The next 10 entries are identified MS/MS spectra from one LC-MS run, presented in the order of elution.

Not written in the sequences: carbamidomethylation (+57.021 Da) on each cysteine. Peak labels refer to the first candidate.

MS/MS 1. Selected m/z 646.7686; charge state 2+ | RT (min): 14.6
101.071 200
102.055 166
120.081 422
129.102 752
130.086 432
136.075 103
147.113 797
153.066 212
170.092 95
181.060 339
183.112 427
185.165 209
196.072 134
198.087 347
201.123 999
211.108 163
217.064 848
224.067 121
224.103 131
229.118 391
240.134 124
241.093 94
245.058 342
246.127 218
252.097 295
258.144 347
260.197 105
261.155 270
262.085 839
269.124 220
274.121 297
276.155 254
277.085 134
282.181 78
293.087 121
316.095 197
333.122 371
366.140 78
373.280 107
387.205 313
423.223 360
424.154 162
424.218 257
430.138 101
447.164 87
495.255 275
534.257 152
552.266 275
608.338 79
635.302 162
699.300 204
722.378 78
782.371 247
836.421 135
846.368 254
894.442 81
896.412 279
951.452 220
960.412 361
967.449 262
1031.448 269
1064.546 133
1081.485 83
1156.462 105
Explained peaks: 147.113 [y1 +K]; 276.155 [y2 +E]; 423.223 [y3 +F]; 552.266 [y4 +E]; 699.300 [y5 +M[+15.9949]]; 846.368 [y6 +F]; 960.412 [y7 +N]; 1031.448 [y8 +A]; 262.085 [b2 +M[+15.9949]N]; 333.122 [b3 +A]; 447.164 [b4 +N]; 129.102 [y1-18]; 130.086 [y1-17]; 258.144 [y2-18]; 534.257 [y4-18]; 635.302 [y5-64]; 782.371 [y6-64]; 896.412 [y7-64]; 967.449 [y8-64]; 1081.485 [y9-64]; 198.087 [b2-64]; 245.058 [b2-17]; 269.124 [b3-64]; 316.095 [b3-17]; 430.138 [b4-17]; 424.154 [internal FM[+15.9949]E]; 102.055 [E immonium]; 120.081 [F immonium]
Sequence: M[+15.9949]NANFM[+15.9949]EFEK
Certainty: 0.99
Next best: none found

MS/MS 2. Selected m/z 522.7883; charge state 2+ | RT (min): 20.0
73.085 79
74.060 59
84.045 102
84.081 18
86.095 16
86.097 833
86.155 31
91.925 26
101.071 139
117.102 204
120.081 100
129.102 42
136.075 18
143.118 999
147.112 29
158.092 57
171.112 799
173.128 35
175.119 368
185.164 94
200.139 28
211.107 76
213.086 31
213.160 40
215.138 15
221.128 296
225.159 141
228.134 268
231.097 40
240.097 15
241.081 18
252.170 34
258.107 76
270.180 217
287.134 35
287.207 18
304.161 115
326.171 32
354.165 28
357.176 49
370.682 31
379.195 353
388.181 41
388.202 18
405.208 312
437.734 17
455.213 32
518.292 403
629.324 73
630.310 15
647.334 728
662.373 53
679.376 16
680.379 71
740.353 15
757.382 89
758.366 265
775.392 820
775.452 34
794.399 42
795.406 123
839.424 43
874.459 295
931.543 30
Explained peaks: 175.119 [y1 +R]; 304.161 [y2 +E]; 405.208 [y3 +T]; 518.292 [y4 +L]; 647.334 [y5 +E]; 775.392 [y6 +Q]; 388.202 [y6^2]; 874.459 [y7 +V]; 437.734 [y7^2]; 171.112 [b2 +GL]; 270.180 [b3 +V]; 158.092 [y1-17]; 287.134 [y2-17]; 388.181 [y3-17]; 629.324 [y5-18]; 630.310 [y5-17]; 757.382 [y6-18]; 758.366 [y6-17]; 379.195 [y6-18^2]; 252.170 [b3-18]; 143.118 [a2]; 185.164 [internal LV-28]; 200.139 [internal VQ-28]; 213.086 [internal TE-18]; 213.160 [internal LV]; 215.138 [internal LT]; 228.134 [internal VQ]; 231.097 [internal TE]; 240.097 [internal QE-18]; 258.107 [internal QE]; 357.176 [internal VQE]; 74.060 [T immonium]; 84.045 [E-18 immonium]; 86.097 [L/I immonium]; 101.071 [Q immonium]
Sequence: GLVQELTER
Certainty: 0.99
Next best: none found

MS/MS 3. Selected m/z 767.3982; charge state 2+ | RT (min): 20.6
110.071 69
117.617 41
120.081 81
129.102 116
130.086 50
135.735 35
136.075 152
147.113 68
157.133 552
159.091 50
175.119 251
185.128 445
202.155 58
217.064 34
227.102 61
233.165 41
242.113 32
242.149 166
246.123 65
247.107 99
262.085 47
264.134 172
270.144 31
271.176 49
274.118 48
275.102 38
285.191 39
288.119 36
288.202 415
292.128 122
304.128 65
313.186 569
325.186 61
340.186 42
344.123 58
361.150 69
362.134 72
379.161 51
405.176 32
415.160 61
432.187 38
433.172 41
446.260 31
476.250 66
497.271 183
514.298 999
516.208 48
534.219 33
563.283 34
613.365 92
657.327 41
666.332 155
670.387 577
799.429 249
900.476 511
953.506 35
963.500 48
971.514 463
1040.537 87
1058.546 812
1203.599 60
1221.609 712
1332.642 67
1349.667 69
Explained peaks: 175.119 [y1 +R]; 288.202 [y2 +L]; 514.298 [y4 +PE]; 613.365 [y5 +V]; 670.387 [y6 +G]; 799.429 [y7 +E]; 900.476 [y8 +T]; 971.514 [y9 +A]; 1058.546 [y10 +S]; 1221.609 [y11 +Y]; 1349.667 [y12 +Q]; 185.128 [b2 +AL]; 313.186 [b3 +Q]; 476.250 [b4 +Y]; 563.283 [b5 +S]; 271.176 [y2-17]; 497.271 [y4-17]; 953.506 [y9-18]; 1040.537 [y10-18]; 1203.599 [y11-18]; 1332.642 [y12-17]; 666.332 [y12-18^2]; 157.133 [a2]; 285.191 [a3]; 227.102 [internal PE]; 242.149 [internal LQ]; 264.134 [internal QY-28]; 288.119 [internal TEG]; 292.128 [internal QY]; 340.186 [internal PEL]; 361.150 [internal QYS-18]; 379.161 [internal QYS]; 136.075 [Y immonium]
Sequence: ALQYSATEGVPELR
Certainty: 0.99
Next best: none found

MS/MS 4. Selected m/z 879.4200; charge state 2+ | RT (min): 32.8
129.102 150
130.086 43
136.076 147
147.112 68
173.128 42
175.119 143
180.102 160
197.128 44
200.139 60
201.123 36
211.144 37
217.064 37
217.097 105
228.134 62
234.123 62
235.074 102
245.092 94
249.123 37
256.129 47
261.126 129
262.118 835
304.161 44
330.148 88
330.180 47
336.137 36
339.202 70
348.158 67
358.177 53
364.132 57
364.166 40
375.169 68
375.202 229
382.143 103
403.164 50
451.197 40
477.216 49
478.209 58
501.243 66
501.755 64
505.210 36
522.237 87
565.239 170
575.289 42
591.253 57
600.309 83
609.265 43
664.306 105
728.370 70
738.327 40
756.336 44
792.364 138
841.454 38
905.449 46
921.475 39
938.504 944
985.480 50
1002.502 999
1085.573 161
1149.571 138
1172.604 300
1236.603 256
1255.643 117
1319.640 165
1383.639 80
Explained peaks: 175.119 [y1 +R]; 304.161 [y2 +E]; 451.197 [y3 +M[+15.9949]]; 565.239 [y4 +N]; 664.306 [y5 +V]; 792.364 [y6 +Q]; 905.449 [y7 +L]; 1002.502 [y8 +P]; 501.755 [y8^2]; 1149.571 [y9 +F]; 575.289 [y9^2]; 1236.603 [y10 +S]; 1383.639 [y11 +M[+15.9949]]; 262.118 [b2 +FN]; 375.202 [b3 +I]; 522.237 [b4 +M[+15.9949]]; 609.265 [b5 +S]; 756.336 [b6 +F]; 501.243 [y4-64]; 600.309 [y5-64]; 728.370 [y6-64]; 841.454 [y7-64]; 938.504 [y8-64]; 985.480 [y8-17]; 1085.573 [y9-64]; 1172.604 [y10-64]; 1319.640 [y11-64]; 245.092 [b2-17]; 358.177 [b3-17]; 505.210 [b4-17]; 591.253 [b5-18]; 738.327 [b6-18]; 234.123 [a2]; 200.139 [internal NI-28]; 211.144 [internal PL]; 217.064 [internal M[+15.9949]S-18]; 228.134 [internal NI]; 235.074 [internal M[+15.9949]S]; 261.126 [internal IM[+15.9949]]; 330.148 [internal IM[+15.9949]S-18]; 339.202 [internal PLQ]; 348.158 [internal IM[+15.9949]S]; 364.132 [internal M[+15.9949]SF-18]; 375.169 [internal NIM[+15.9949]]; 382.143 [internal M[+15.9949]SF]
Sequence: FNIM[+15.9949]SFPLQVNM[+15.9949]ER
Certainty: 0.99
Next best: none found

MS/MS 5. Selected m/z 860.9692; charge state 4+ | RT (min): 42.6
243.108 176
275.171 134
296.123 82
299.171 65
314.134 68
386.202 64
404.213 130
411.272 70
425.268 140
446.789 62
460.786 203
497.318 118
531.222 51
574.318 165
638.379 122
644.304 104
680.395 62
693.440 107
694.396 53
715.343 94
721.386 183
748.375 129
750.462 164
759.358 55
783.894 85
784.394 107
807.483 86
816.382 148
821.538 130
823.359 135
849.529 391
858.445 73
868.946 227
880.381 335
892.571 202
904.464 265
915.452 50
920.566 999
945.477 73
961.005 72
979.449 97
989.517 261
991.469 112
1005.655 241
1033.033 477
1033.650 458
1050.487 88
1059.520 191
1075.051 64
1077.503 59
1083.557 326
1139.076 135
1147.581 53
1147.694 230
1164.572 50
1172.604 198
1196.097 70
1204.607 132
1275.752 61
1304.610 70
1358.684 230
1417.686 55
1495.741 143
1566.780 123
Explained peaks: 275.171 [y3 +GAK]; 404.213 [y4 +E]; 574.318 [y6 +GL]; 721.386 [y7 +F]; 858.445 [y8 +H]; 945.477 [y9 +S]; 1059.520 [y10 +N]; 1172.604 [y11 +I]; 1358.684 [y12 +W]; 1495.741 [y13 +H]; 748.375 [y13^2]; 1566.780 [y14 +A]; 783.894 [y14^2]; 868.946 [y16^2 +GI]; 904.464 [y17^2 +A]; 961.005 [y18^2 +L]; 989.517 [y19^2 +G]; 1033.033 [y20^2 +S]; 1083.557 [y21^2 +T]; 1147.581 [y22^2 +Q]; 1204.607 [y23^2 +N]; 497.318 [b4]; 693.440 [b6 +PV]; 750.462 [b7 +G]; 849.529 [b8 +V]; 425.268 [b8^2]; 920.566 [b9 +A]; 460.786 [b9^2]; 1033.650 [b10 +I]; 1147.694 [b11 +N]; 1275.752 [b12 +Q]; 638.379 [b12^2]; 386.202 [y4-18]; 1075.051 [y21-17^2]; 1139.076 [y22-17^2]; 1196.097 [y23-17^2]; 680.395 [b13-17^2]; 821.538 [a8]; 892.571 [a9]; 1005.655 [a10]; 243.108 [internal NQ]; 299.171 [internal AIN]; 784.394 [y14^2 iso1]
Sequence: LLNRPVGVAINQTSGLAGIAHWINSHFGLEGAK
Certainty: 0.99
Next best: none found
Another precursor seems to contribute: AGAAEMLAFQPDTIIAVGGGSAM[+15.9949]DAAK (3+, m/z 860.42): 531.222 [b6]; 644.304 [b7]; 715.343 [b8]; 823.359 [y9]; 880.381 [y10]; 979.449 [y11]; 1050.487 [y12]

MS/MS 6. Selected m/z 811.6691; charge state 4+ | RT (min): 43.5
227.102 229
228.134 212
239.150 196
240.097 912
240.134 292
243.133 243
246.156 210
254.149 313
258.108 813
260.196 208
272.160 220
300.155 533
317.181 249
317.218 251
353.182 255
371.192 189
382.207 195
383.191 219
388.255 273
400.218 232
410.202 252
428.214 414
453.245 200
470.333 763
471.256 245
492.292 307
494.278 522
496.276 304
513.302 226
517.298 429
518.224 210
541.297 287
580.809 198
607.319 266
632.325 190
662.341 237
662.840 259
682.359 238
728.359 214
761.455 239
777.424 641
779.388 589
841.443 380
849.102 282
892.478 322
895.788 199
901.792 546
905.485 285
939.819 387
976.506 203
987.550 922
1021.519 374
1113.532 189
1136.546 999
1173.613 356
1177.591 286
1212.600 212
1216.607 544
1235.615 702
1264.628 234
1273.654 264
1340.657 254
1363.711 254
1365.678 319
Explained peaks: 317.218 [y3 +VAK]; 388.255 [y4 +A]; 517.298 [y5 +E]; 632.325 [y6 +D]; 779.388 [y7 +F]; 892.478 [y8 +I]; 1021.519 [y9 +E]; 1136.546 [y10 +D]; 1235.615 [y11 +V]; 1363.711 [y12 +K]; 682.359 [y12^2]; 1216.607 [y22^2]; 849.102 [y23^3 +L]; 901.792 [y25^3 +GT]; 300.155 [b3 +GLE]; 428.214 [b4 +Q]; 541.297 [b5 +L]; 1264.628 [b13]; 410.202 [b4-18]; 272.160 [a3]; 400.218 [a4]; 513.302 [a5]; 353.182 [internal LEQ-18]; 371.192 [internal LEQ]; 471.256 [internal QKVD]
Sequence: GLEQLGTLGSGNHFLEVQKVDEIFDEAVAK
Certainty: 0.99
Next best: none found

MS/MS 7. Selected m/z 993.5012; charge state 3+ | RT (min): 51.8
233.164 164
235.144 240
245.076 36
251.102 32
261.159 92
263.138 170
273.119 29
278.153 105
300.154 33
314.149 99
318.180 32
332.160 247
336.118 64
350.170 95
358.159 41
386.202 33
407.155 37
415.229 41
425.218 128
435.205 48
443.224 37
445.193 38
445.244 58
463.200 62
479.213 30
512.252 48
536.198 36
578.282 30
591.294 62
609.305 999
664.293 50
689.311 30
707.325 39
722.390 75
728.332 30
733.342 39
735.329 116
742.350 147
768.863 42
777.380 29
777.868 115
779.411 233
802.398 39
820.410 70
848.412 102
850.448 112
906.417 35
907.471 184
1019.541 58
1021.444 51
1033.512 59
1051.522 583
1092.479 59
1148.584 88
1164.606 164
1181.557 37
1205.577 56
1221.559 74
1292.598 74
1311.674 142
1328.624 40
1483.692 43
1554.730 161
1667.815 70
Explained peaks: 278.153 [y2 +MK]; 425.218 [y3 +F]; 512.252 [y4 +S]; 609.305 [y5 +P]; 722.390 [y6 +L]; 779.411 [y7 +G]; 850.448 [y8 +A]; 907.471 [y9 +G]; 1051.522 [y11 +GS]; 1164.606 [y12 +I]; 1311.674 [y13 +F]; 263.138 [b2 +VY]; 350.170 [b3 +S]; 578.282 [b5 +ID]; 707.325 [b6 +E]; 820.410 [b7 +L]; 1019.541 [b9 +KA]; 1148.584 [b10 +E]; 1483.692 [b13 +GYD]; 742.350 [b13^2]; 1554.730 [b14 +A]; 777.868 [b14^2]; 1667.815 [b15 +I]; 591.294 [y5-18]; 1033.512 [y11-18]; 332.160 [b3-18]; 445.244 [b4-18]; 689.311 [b6-18]; 802.398 [b7-18]; 733.342 [b13-18^2]; 768.863 [b14-18^2]; 235.144 [a2]; 233.164 [internal IF-28]; 245.076 [internal DE]; 251.102 [internal YS]; 261.159 [internal IF]; 273.119 [internal GSGA]; 300.154 [internal DAI]; 318.180 [internal FIG]; 336.118 [internal GYD]; 358.159 [internal IDE]; 386.202 [internal KAEG]; 407.155 [internal GYDA]; 445.193 [internal SIDE]; 463.200 [internal PSFM]; 479.213 [internal YSID]
Sequence: VYSIDELKAEGYDAIFIGSGAGLPSFMK
Certainty: 0.99
Next best: none found

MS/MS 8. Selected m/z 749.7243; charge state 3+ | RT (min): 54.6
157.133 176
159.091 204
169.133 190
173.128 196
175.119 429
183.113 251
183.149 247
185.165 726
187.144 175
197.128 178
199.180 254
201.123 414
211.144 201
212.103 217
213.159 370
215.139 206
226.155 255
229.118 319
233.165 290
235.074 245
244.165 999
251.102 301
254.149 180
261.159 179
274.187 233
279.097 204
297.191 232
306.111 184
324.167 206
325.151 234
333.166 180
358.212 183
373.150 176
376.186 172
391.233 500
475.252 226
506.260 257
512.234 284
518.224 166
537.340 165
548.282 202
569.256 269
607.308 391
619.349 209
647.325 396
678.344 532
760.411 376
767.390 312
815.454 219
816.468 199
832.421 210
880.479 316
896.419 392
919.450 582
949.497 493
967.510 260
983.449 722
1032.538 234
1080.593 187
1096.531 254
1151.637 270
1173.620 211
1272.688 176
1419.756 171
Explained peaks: 244.165 [y2 +PK]; 391.233 [y3 +F]; 506.260 [y4 +D]; 607.308 [y5 +T]; 678.344 [y6 +A]; 896.419 [y8 +M[+15.9949]A]; 983.449 [y9 +S]; 1096.531 [y10 +L]; 213.159 [b2 +VI]; 537.340 [b6]; 880.479 [b9 +EDV]; 967.510 [b10 +S]; 1080.593 [b11 +L]; 1151.637 [b12 +A]; 226.155 [y2-18]; 832.421 [y8-64]; 919.450 [y9-64]; 1032.538 [y10-64]; 949.497 [b10-18]; 185.165 [a2]; 212.103 [internal GPG]; 306.111 [internal SM[+15.9949]A]; 512.234 [internal PGLED]
Sequence: VIGPGLEDVSLALSM[+15.9949]AATDFPK
Certainty: 0.99
Next best: none found

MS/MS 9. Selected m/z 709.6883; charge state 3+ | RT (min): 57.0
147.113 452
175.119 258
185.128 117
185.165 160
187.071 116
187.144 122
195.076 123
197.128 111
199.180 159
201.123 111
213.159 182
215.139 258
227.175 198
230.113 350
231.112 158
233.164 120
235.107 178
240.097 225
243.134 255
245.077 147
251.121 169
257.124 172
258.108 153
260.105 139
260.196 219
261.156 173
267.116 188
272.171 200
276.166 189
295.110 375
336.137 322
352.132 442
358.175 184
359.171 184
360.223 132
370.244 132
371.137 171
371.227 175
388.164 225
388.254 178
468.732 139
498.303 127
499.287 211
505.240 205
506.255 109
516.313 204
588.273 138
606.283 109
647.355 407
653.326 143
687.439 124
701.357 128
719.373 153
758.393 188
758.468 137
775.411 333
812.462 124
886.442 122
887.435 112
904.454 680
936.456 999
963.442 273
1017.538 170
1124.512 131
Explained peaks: 147.113 [y1 +K]; 260.196 [y2 +I]; 388.254 [y3 +Q]; 516.313 [y4 +Q]; 647.355 [y5 +M]; 775.411 [y6 +Q]; 904.454 [y7 +E]; 1017.538 [y8 +L]; 230.113 [b2 +TQ]; 358.175 [b3 +Q]; 505.240 [b4 +F]; 606.283 [b5 +T]; 719.373 [b6 +L]; 963.442 [b8 +ED]; 370.244 [y3-18]; 371.227 [y3-17]; 498.303 [y4-18]; 499.287 [y4-17]; 886.442 [y7-18]; 887.435 [y7-17]; 588.273 [b5-18]; 701.357 [b6-18]; 388.164 [internal QMQ]
Sequence: TQQFTLEDFLEQMQQIK
Certainty: 0.99
Next best: none found

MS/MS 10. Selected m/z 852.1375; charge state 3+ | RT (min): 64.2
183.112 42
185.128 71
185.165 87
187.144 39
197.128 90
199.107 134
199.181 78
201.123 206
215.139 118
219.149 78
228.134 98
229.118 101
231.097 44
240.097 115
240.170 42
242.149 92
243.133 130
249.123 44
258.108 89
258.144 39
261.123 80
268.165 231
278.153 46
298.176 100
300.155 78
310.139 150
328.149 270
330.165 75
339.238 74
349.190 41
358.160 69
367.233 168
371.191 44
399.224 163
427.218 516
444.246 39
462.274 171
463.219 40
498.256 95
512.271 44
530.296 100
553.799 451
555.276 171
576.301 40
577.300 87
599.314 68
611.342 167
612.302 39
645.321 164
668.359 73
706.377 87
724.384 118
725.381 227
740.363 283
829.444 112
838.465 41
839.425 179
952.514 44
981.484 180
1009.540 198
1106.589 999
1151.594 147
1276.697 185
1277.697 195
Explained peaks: 278.153 [y2 +MK]; 349.190 [y3 +A]; 462.274 [y4 +L]; 577.300 [y5 +D]; 740.363 [y6 +Y]; 839.425 [y7 +V]; 952.514 [y8 +L]; 1009.540 [y9 +G]; 1106.589 [y10 +P]; 553.799 [y10^2]; 1276.697 [y12 +GL]; 185.128 [b2 +AI]; 512.271 [b5 +PTE]; 611.342 [b6 +V]; 261.123 [y2-17]; 1277.697 [prec^2]; 268.165 [internal GLP]; 298.176 [internal PSI]; 300.155 [internal DLA]; 310.139 [internal PTE-18]; 328.149 [internal PTE]; 330.165 [internal TEV]; 367.233 [internal PGLV]; 371.191 [internal IEQ]; 427.218 [internal PTEV]; 463.219 [internal YDLA]; 530.296 [internal PGLVY]; 555.276 [internal PSIEQ]; 645.321 [internal PGLVYD]; 668.359 [internal PSIEQL]
Sequence: AIPTEVPSIEQLGLPGLVYDLAMK
Certainty: 0.90
Next best: none found

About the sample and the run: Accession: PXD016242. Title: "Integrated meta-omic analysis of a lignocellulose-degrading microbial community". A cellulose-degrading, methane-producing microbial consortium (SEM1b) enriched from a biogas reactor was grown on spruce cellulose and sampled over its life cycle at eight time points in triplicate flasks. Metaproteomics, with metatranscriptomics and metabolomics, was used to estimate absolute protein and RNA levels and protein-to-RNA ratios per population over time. Experimental condition: organism: SEM1b microbial consortium (Ruminiclostridium thermocellum, Coprothermobacter proteolyticus, Methanothermobacter thermautotrophicus and others); material: cells from culture; medium: spruce cellulose medium; time: 18 h. The enzyme used for digestion was trypsin. Instrument used: Q Exactive. Fragmentation used: HCD.